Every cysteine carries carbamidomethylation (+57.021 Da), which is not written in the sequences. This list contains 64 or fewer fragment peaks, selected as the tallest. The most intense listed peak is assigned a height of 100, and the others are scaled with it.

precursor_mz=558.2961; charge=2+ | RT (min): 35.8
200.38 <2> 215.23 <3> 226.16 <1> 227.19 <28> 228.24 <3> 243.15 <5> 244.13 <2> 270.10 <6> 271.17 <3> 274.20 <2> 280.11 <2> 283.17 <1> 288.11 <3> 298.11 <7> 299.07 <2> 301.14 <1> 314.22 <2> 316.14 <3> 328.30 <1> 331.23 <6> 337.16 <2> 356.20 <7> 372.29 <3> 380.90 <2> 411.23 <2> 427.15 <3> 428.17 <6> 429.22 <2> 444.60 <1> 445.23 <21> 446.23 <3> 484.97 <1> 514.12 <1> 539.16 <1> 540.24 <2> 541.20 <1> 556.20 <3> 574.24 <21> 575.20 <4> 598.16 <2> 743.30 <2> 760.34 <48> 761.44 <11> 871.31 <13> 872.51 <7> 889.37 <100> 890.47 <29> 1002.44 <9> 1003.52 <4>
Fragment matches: 274.20 is y2 | 331.23 is y3 | 445.23 is y4 | 574.24 is y5 | 760.34 is y6 | 889.37 is y7 | 1002.44 is y8 | 227.19 is b2 | 356.20 is b3 | 427.15 is y4-H2O | 428.17 is y4-NH3 | 556.20 is y5-H2O | 743.30 is y6-NH3 | 871.31 is y7-H2O | 429.22 is y4-NH3 isotope | 446.23 is y4 isotope | 575.20 is y5 isotope | 761.44 is y6 isotope | 872.51 is y7-H2O isotope | 890.47 is y7 isotope | 1003.52 is y8 isotope
Sequence: LIEWENGVR
Confidence: very strong
Molecular formula: C50H78N14O15; Error: +0.5 ppm; Intensity explained: 83%; Bond coverage: 7 of 8; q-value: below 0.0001; Protein: H2HPP isomerase (bacB, P39639); Taxon: Bacillus subtilis; Stretches of unproven order: V8-R9

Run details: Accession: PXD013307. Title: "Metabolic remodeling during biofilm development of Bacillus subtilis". Origin (species): Bacillus subtilis subsp. subtilis NCIB 3610 = ATCC 6051 = DSM 10. Digested with trypsin. Precursors were fragmented using HCD. Fragment masses are of low resolution, good to about 0.5 m/z.